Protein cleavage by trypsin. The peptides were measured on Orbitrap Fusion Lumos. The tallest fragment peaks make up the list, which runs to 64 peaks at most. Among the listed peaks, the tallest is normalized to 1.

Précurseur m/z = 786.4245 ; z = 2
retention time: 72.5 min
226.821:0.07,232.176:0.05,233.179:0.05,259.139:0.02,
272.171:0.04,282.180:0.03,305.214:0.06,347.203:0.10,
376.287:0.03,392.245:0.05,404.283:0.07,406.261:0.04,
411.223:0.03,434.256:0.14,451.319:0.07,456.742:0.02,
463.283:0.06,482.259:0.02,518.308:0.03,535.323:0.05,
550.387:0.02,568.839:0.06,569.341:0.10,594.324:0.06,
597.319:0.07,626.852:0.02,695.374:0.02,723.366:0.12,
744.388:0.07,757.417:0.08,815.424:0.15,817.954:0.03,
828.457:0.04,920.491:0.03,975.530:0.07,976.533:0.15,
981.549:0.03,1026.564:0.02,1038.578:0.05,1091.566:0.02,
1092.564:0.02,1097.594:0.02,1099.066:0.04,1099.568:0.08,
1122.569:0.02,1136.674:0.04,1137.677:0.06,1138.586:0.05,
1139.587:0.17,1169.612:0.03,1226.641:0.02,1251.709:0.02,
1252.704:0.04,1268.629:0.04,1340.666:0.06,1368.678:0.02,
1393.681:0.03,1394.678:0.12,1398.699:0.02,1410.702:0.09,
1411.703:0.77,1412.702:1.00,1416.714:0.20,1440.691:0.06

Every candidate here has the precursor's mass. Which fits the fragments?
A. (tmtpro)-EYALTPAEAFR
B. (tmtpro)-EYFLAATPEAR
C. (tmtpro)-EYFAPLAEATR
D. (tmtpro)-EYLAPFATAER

(tmtpro)-EYFAPLAEATR, candidate C. Series b and y, matched ions: 4 for A, 6 for B, 9 for C and 4 for D.

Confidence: 99%
Interpreted peaks: 259.139 = y2-NH3+ | 305.214 = cleaved tag | 347.203 = y3+ | 406.261 = a1+ | 434.256 = b1+ | 597.319 = b2+ | 744.388 = b3+ | 757.417 = y7+ | 815.424 = b4+ | 828.457 = y8+ | 975.530 = y9+ | 1138.586 = y10+